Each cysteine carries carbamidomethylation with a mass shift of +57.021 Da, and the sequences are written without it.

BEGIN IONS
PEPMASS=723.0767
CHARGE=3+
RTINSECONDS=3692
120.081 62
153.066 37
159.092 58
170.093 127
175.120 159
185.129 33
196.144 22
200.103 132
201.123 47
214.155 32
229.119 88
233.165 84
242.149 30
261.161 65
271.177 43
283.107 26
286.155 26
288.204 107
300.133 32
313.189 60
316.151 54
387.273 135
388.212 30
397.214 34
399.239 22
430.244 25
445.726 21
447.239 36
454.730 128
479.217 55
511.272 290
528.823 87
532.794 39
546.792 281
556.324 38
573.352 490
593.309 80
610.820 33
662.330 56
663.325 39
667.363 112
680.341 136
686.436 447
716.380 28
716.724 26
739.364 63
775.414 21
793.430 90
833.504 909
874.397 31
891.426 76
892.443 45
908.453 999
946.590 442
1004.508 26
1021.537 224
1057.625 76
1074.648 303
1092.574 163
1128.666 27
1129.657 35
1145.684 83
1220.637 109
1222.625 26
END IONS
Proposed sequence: [+42.0106]-QFIYSLDLAQLFIWVLR
Estimated confidence: highly likely
Chemical formula: C107H159N23O25 | Cleavages seen: 9 of 16 | Taxon: Homo sapiens | Residues whose order the peaks leave open: Q1-L8
Labelled peaks: 833.504 [y6], 573.352 [y4], 686.436 [y5], 946.590 [y7], 1074.648 [y8], 175.120 [y1], 387.273 [y3], 200.103 [internal AQ], 288.204 [y2], 229.119 [internal LD], 233.165 [internal FI-CO], 1145.684 [y9], 891.426 [b7-H2O], 1057.625 [y8-NH3], 261.161 [internal FI], 120.081 [imm. F], 313.189 [internal LAQ], 159.092 [imm. W], 479.217 [internal YSLD], 316.151 [internal SLD], 201.123 [internal SL], 271.177 [y2-NH3], 556.324 [y4-NH3], 447.239 [internal FIW], 185.129 [internal LA], 300.133 [b2-H2O], 214.155 [internal QL-CO], 242.149 [internal QL], 1128.666 [y9-NH3], 286.155 [internal WV], 1004.508 [b8-H2O], 399.239 [internal IWV]

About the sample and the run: The sample was obtained from Homo sapiens. Protease used: trypsin. The fragmentation method was HCD.